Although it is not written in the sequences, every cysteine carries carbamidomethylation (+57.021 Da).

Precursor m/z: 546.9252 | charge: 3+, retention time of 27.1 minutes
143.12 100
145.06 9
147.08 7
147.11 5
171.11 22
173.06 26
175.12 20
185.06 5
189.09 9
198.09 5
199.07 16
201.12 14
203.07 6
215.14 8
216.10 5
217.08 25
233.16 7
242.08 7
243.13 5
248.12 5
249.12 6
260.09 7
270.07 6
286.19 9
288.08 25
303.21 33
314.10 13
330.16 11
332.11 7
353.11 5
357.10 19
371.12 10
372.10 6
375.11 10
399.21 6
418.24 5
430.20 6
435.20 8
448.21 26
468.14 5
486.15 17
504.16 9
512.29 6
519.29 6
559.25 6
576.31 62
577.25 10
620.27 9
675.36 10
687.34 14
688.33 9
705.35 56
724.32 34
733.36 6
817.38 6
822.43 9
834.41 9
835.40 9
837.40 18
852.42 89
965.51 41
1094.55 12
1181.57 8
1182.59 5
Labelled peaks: y1 +K (147.11); y2 +R (303.21); y3 +D (418.24); y4 +T (519.29); y5 +G (576.31); y6 +E (705.35); y7 +F (852.42); y8 +L (965.51); y9 +E (1094.55); b2 +AV (171.11); y2-17 (286.19); y6-18 (687.34); y6-17 (688.33); y7-18 (834.41); y7-17 (835.40); a2 (143.12); int(DG-28) (145.06); int(DG) (173.06); int(DS-18) (185.06); int(SE-28) (189.09); int(SE-18) (199.07); int(DS) (203.07); int(EL-28) (215.14); int(SE) (217.08); int(GDS-18) (242.08); int(EL) (243.13); int(GDS) (260.09); int(DGD) (288.08); int(DSE-18) (314.10); int(SEL) (330.16); int(DSE) (332.11); int(DGDS) (375.11); int(GTDR) (430.20)
Peptide matches:
1. AVDGDSELFEGTDRK: 99%
Chemical formula: C68H107N19O28 | Monoisotopic mass: 1637.7533 Da | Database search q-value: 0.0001 | From protein: Catalase-peroxidase (katG, A0A175WC99) | Neutral mass: 1637.754 Da | Order not fixed by the main ion series: A1-V2, D3-S6

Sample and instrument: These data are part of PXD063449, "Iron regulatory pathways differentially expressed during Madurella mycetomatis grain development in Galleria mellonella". Sample origin: Madurella mycetomatis. Madurella mycetomatis grain formation was studied in a Galleria mellonella larval infection model by transcriptomics. Conditions of this sample: strain: MM55; material: mycelia; treatment: iron limitation; time: 7 days; medium: iron-deplete yeast nitrogen base with glucose and glutamine, pH 6.5; extract: SDS lysate, FASP tryptic digest. Digestion enzyme: trypsin. Mass spectrometer: Q Exactive. Fragmentation method: HCD.